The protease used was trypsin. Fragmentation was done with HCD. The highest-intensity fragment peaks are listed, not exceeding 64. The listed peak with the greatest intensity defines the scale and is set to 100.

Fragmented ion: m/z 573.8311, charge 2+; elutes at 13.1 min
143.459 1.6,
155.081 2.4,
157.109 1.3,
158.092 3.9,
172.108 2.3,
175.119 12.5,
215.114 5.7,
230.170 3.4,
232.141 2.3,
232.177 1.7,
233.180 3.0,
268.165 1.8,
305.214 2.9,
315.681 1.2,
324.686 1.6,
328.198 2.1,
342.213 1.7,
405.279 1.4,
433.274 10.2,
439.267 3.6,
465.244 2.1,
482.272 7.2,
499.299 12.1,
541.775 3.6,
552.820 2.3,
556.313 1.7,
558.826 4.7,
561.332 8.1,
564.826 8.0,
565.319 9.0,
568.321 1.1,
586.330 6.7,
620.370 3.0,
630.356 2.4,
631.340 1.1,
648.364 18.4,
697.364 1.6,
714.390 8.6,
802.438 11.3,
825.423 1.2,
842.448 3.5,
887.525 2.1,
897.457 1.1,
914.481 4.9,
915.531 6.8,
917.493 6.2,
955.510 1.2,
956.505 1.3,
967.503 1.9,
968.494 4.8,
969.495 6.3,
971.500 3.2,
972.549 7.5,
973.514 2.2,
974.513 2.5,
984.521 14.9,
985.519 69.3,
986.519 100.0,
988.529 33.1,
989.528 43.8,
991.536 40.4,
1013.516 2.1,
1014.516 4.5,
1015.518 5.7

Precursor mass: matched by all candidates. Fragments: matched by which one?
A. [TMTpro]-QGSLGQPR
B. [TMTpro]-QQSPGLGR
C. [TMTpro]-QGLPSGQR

Option B.

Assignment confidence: 99%
Labelled peaks: {"b3": 648.36, "y1": 175.12, "y5": 499.30, "b5": 802.44, "b1": 433.27, "parent-17(2+)": 565.32, "y7": 714.39, "b2": 561.33, "parent-18(2+)": 564.83, "b7": 972.55, "y5-17": 482.27, "b6": 915.53, "y6": 586.33, "y2-17": 215.11, "y1-17": 158.09, "a3": 620.37, "tag ion": 305.21, "b3-18": 630.36, "y2": 232.14, "a6": 887.53, "y3-17": 328.20, "int(PGL)": 268.17, "y7-17": 697.36, "a1": 405.28, "b7-17 isotope": 956.51, "y1-18": 157.11, "b7-17": 955.51, "b3-17": 631.34, "y6-18": 568.32}